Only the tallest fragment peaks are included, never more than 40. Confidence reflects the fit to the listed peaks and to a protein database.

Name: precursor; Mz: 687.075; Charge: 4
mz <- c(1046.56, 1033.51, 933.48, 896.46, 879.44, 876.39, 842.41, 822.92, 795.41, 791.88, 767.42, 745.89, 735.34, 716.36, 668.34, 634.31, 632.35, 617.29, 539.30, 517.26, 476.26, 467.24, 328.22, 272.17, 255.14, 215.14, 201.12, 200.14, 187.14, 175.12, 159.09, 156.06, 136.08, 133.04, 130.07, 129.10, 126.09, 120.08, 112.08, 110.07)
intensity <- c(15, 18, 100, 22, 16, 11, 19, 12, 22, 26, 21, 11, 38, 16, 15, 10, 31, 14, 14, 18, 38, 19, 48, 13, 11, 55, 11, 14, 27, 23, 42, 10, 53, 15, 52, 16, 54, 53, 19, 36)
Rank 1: YGPEK[Acetyl]VC[Carbamidomethyl]WTLSDAYHEVEGGHIR [98%]
PTMs: acetylation on K5 and carbamidomethylation on C7
Theoretical neutral mass: 2744.2653 Da
Cleavages seen: 13 of 22
Protein match: Methyltransferase (SCO2317, Q9KXK3)
Organism: Streptomyces coelicolor
Stretches of unproven order: Y1-K5, S11-D12, A13-Y14, G19-I22
Fragment assignments: 110.07: Imm-H, 126.09: Imm-K(ac)-NH3, 133.04: Imm-C(cam), 136.08: Imm-Y, 159.09: Imm-W, 175.12: y1, 517.26: y9²⁺, 539.30: y5, 617.29: b5, 634.31: y11²⁺, 668.34: y6, 716.36: b6, 735.34: y13²⁺, 767.42: y7, 791.88: y14²⁺, 842.41: y15²⁺, 876.39: b7, 896.46: y8, 1033.51: y9

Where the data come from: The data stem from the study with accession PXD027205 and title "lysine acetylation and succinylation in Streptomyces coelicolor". Organism(s): Streptomyces coelicolor. Sample conditions: strain: M145; material: mycelium cells; medium: TSB with 50 mM glucose; time: log phase, 2 days. Proteolysis: trypsin. Acquired on Q Exactive HF-X with HCD.